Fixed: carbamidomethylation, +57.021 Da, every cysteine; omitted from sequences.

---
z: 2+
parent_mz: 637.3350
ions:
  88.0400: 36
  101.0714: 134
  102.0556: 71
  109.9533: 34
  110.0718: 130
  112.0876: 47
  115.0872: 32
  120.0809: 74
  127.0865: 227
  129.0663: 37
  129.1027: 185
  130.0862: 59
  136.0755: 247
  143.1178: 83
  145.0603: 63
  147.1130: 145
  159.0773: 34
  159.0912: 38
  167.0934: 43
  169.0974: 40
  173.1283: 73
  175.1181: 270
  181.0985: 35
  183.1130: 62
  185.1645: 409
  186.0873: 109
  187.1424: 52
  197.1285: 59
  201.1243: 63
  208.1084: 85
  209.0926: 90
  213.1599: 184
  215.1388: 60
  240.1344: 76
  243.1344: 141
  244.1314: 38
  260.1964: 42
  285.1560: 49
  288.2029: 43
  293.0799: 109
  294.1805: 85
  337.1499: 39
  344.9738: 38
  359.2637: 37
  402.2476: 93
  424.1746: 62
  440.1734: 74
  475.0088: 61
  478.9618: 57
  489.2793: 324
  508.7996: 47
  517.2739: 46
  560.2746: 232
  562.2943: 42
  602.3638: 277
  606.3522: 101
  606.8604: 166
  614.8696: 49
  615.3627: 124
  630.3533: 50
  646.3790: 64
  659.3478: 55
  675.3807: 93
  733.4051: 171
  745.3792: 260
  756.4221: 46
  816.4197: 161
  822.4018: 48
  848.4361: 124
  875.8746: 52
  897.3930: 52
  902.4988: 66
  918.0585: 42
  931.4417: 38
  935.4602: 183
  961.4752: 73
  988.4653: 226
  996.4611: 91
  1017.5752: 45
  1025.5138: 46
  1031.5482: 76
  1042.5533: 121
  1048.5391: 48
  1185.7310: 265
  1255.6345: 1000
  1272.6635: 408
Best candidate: QPLSDSTADVLK, 0.90
Modifications: none
Molecular formula: C54H92N14O21
Monoisotopic mass: 1272.6561 Da
Share of listed intensity explained: 16%
Bond coverage: 8 of 11
Residues the ladder does not order: Q1-P2, T7-D9
Identified fragments:
y1 147.1130
y2 260.1964
y3 359.2637
y6 646.3790
y7 733.4051
y8 848.4361
y9 935.4602
y10 1048.5391
y1-H2O 129.1027
y1-NH3 130.0862
b2-H2O 208.1084
b2-NH3 209.0926
b9-H2O 897.3930
b10-H2O 996.4611
a1 101.0714
imm(D) 88.0400

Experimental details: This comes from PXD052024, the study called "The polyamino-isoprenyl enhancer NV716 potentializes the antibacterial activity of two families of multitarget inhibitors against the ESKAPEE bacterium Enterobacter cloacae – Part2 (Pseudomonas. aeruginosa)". This one is from Pseudomonas aeruginosa BWHPSA046. Sample conditions: strain: PAO1; material: total cell lysate; extract: streptavidin enrichment of desthiobiotin-clicked proteins. Protease used: trypsin. Which instrument? Q Exactive Plus. Charge deconvolution was applied to those fragments whose charge was readable.